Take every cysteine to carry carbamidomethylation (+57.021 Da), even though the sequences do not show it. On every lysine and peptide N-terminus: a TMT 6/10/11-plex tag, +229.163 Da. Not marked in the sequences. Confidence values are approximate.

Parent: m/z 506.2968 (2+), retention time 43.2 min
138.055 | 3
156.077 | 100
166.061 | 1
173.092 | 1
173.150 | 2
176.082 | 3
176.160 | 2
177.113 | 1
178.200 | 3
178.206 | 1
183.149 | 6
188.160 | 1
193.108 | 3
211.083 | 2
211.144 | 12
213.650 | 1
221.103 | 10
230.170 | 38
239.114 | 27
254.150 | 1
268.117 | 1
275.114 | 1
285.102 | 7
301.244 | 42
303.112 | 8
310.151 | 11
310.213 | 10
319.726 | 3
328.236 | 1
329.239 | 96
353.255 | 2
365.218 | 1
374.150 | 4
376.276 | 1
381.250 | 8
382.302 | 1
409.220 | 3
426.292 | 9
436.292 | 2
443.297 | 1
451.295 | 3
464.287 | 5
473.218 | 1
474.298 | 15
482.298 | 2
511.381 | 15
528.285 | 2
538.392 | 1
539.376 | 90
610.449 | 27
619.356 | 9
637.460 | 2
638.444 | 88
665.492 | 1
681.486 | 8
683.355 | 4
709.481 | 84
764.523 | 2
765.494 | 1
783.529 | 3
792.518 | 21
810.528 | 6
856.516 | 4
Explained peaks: y1 +H 156.077; y2 +M[Oxidation] 303.112; y3 +A 374.150; y4 +V 473.218; y6 +PL 683.355; b1 +V 329.239; b2 +P 426.292; b3 +L 539.376; b4 +V 638.444; b5 +A 709.481; b6 +M[Oxidation] 856.516; y2-64 239.114; y2-18 285.102; y3-64 310.151; y4-64 409.220; y6-64 619.356; b6-64 792.518; a1 301.244; a3 511.381; a4 610.449; a5 681.486; p-64^2+ 474.298; PL-28 internal 183.149; PL internal 211.144; PLV internal 310.213; PLVA internal 381.250; PLVAM[Oxidation] internal 528.285; whole tag 230.170
Best hit: VPLVAM[Oxidation]H (0.99)
Precursor mass error: +0.5 ppm
Share of listed intensity explained: 91%
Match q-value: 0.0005
From protein: Sarcosine dehydrogenase, mitochondrial (Sardh, Q99LB7)
Protein's organism: Mus musculus
Precursor neutral mass: 1010.579 Da
Order not fixed by the main ion series: none

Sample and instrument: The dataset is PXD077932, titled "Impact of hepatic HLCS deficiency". Material from Mus musculus was analysed. Sample conditions: run type: fraction series; material: liver; genotype: Hlcs floxed; time: 24 h fasted; tmt mix: eGFP-injected control and iCre-injected Hlcs liver knockout; fraction: 6. Peptides were produced with trypsin as the protease. Acquired on Orbitrap Fusion Lumos with HCD.